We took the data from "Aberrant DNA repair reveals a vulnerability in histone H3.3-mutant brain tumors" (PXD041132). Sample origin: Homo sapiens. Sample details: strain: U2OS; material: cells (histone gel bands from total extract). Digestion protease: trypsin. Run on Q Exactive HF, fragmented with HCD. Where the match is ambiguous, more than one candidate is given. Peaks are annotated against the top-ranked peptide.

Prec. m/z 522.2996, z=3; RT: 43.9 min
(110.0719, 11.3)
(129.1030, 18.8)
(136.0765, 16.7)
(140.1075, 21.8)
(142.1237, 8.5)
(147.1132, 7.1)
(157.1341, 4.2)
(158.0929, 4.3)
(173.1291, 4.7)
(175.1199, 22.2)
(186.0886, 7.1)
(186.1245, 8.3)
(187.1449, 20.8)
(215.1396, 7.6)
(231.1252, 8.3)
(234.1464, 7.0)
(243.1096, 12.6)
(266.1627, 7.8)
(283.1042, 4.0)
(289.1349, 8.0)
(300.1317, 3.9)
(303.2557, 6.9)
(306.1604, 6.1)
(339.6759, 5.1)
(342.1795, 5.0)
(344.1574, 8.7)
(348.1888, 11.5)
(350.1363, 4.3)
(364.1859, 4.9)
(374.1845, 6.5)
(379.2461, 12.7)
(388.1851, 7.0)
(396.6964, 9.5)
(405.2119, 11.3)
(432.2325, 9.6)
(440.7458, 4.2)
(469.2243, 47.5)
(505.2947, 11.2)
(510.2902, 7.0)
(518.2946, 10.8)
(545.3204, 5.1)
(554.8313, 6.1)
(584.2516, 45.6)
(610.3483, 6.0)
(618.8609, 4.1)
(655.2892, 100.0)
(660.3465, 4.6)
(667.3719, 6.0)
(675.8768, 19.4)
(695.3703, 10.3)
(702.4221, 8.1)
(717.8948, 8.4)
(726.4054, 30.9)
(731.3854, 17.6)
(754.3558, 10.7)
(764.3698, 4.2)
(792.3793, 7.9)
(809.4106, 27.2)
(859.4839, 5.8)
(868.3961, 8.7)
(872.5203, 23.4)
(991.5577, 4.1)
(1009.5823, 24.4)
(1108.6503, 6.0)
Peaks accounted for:
| m/z | ion |
|---|---|
| 147.1132 | y1 |
| 234.1464 | y2 |
| 348.1888 | y3 |
| 518.2946 | y5 |
| 702.4221 | y6 |
| 872.5203 | y8 |
| 1009.5823 | y9 |
| 505.2947 | y9²⁺ |
| 1108.6503 | y10 |
| 554.8313 | y10²⁺ |
| 618.8609 | y11²⁺ |
| 675.8768 | y12²⁺ |
| 726.4054 | y13²⁺ |
| 215.1396 | b2 |
| 129.1030 | y1-H2O |
| 610.3483 | y11-NH3²⁺ |
| 667.3719 | y12-NH3²⁺ |
| 717.8948 | y13-NH3²⁺ |
| 187.1449 | a2 |
| 342.1795 | int NQV |
| 344.1574 | int TNQ |
| 110.0719 | immonium H |
Best candidate: ITNQVHGLK[+56.0262]GLNSK
How sure: 90%
Alternative assignments: nothing close
Modified residues: propionylation on K9
Monoisotopic mass: 1563.8733 Da
Explained intensity: 33%
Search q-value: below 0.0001
Protein match: 26S proteasome non-ATPase regulatory subunit 7 (PSMD7, P51665)
Position in protein: 191-204
Protein's organism: Homo sapiens
Neutral mass: 1563.877 Da
Order not shown by the fragments: G7-L8, G10-L11